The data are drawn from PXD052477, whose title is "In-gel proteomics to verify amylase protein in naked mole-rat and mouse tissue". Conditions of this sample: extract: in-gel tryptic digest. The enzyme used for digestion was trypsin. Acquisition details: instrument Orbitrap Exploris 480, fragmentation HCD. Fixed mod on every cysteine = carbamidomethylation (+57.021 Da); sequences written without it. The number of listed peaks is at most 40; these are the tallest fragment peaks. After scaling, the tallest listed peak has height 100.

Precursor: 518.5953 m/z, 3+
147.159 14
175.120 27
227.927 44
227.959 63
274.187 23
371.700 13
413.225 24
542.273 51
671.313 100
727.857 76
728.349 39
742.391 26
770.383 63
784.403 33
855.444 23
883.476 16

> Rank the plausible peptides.
VNEREAALEETHR (confidence 0.99)

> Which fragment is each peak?
175.12 [y(1)], 413.23 [y(3)], 542.27 [y(4)], 671.31 [y(5)], 784.40 [y(6)], 855.44 [y(7)], 727.86 [y(12)(2+)], 770.38 [b(7)], 883.48 [b(8)], 742.39 [a(7)]